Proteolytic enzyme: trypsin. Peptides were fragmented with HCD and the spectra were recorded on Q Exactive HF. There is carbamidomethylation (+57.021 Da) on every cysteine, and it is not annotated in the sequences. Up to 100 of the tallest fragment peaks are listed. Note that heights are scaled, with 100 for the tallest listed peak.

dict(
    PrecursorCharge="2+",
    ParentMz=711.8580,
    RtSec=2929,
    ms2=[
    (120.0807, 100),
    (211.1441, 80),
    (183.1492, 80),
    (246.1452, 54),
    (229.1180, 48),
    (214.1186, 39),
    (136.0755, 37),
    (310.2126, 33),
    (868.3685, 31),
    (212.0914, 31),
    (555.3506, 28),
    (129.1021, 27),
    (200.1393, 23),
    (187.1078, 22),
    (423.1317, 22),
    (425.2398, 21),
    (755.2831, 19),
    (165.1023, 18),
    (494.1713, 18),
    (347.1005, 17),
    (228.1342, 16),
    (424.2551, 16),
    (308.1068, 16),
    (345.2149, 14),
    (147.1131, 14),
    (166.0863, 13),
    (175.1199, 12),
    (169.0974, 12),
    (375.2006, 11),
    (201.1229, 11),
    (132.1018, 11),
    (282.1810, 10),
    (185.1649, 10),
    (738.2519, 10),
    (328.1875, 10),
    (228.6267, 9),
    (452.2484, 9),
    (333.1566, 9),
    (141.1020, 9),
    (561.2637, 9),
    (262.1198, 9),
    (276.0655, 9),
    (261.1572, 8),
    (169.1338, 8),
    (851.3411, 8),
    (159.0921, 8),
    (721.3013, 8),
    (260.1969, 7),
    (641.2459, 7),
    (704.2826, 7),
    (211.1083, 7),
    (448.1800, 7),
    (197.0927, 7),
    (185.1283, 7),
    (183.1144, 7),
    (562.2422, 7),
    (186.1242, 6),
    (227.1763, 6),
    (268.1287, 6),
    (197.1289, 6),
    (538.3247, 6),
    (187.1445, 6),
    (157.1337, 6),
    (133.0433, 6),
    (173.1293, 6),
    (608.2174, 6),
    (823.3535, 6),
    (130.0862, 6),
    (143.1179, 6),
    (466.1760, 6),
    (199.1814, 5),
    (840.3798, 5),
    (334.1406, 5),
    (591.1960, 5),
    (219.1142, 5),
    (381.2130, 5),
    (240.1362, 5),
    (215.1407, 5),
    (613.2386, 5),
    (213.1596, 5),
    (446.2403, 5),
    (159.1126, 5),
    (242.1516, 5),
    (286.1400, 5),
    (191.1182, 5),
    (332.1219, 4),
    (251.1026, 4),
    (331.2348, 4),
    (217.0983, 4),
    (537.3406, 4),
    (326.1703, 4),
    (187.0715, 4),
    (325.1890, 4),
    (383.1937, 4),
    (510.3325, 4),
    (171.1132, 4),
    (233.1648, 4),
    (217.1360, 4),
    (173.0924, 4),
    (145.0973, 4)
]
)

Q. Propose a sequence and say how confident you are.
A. FCDAFNIPIVNL - 99%

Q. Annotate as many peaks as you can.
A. F immonium = 120.0807; y1+ = 132.1018; C(cam) immonium = 133.0433; y2-H2O+ = 228.1342; y2-NH3+ = 229.1180; y2+ = 246.1452; b2+ = 308.1068; int. PIV = 310.2126; int. NIP = 325.1890; y3-NH3+ = 328.1875; int. AFN = 333.1566; int. DAF = 334.1406; y3+ = 345.2149; int. CDA = 347.1005; int. FNI = 375.2006; b3+ = 423.1317; int. PIVN = 424.2551; int. AFNI = 446.2403; int. DAFN = 448.1800; a4+ = 466.1760; b4+ = 494.1713; y5-NH3+ = 538.3247; y5+ = 555.3506; b5+ = 641.2459; b6-NH3+ = 738.2519; b6+ = 755.2831; b7-NH3+ = 851.3411; b7+ = 868.3685

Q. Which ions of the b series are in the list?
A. b2, b3, b4, b5, b6 and b7.